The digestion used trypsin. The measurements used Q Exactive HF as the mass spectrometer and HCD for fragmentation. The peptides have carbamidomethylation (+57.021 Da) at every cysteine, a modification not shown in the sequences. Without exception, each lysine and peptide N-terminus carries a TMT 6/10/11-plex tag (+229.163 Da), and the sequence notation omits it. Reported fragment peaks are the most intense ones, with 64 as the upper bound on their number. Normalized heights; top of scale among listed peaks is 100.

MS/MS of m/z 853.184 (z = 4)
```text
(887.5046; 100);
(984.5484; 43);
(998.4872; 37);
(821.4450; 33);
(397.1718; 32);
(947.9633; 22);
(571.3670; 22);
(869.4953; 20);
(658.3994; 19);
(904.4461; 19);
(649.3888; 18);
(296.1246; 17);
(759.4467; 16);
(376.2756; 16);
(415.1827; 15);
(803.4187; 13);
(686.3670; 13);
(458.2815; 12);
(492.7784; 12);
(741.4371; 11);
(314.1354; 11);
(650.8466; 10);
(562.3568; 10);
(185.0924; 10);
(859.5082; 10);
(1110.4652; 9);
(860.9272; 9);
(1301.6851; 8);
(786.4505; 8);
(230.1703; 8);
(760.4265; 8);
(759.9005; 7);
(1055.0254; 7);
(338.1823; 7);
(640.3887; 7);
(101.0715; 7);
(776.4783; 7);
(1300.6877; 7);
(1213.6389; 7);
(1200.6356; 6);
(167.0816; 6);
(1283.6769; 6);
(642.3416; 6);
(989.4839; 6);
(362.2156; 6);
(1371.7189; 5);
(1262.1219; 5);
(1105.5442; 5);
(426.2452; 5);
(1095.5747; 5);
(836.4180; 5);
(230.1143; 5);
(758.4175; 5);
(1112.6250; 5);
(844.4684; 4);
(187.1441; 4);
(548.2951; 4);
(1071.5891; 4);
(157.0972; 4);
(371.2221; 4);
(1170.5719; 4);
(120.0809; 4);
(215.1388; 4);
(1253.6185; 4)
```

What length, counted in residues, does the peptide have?
Peptide length = 27 residues.

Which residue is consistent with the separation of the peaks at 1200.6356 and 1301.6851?
Observed 101.0495, residue mass 101.0477, matched to threonine (T).

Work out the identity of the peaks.
b(6) at 887.5046; b(7) at 984.5484; y(16)++ at 998.4872; y(15)++ at 947.9633; b(3) at 571.3670; b(6)-H2O at 869.4953; b(4) at 658.3994; y(14)++ at 904.4461; y(3) at 649.3888; int. PSE-H2O at 296.1246; b(5) at 759.4467; y(1) at 376.2756; int. PSET at 415.1827; y(12)++ at 803.4187; y(10)++ at 686.3670; b(2) at 458.2815; y(6)++ at 492.7784; b(5)-H2O at 741.4371; int. PSE at 314.1354; y(9)++ at 650.8466; y(2) at 562.3568; int. PS at 185.0924; a(6) at 859.5082; y(13)++ at 860.9272; b(10) at 1301.6851; y(4) at 786.4505; whole tag at 230.1703; y(11)++ at 759.9005; y(17)++ at 1055.0254; b(4)-H2O at 640.3887; immonium Q at 101.0715; y(9) at 1300.6877; b(9) at 1200.6356; int. PS-H2O at 167.0816; b(10)-H2O at 1283.6769; y(9)-NH3++ at 642.3416; y(16)-H2O++ at 989.4839; y(10) at 1371.7189; y(21)++ at 1262.1219; y(18)++ at 1105.5442; y(7)-NH3 at 1095.5747; int. TQ at 230.1143; int. TL-CO at 187.1441; y(7)-NH3++ at 548.2951; b(8) at 1071.5891; int. PS-CO at 157.0972; immonium F at 120.0809; int. TL at 215.1388

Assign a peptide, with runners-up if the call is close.
DLLSTQPSETLTSSDSFASTQPTHSWK (confidence 98%)

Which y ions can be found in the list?
y1, y2, y3, y4, y6, y9, y10, y11, y12, y13, y14, y15, y16, y17, y18 and y21.

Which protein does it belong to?
Survival of motor neuron-related-splicing factor 30 (Smndc1, Q4QQU6), residues 48 to 74.

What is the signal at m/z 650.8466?
m/z 650.8466 represents y(9)++, namely the last 9 residues (STQPTHSWK), charge 2+.

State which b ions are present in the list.
b2, b3, b4, b5, b6, b7, b8, b9 and b10.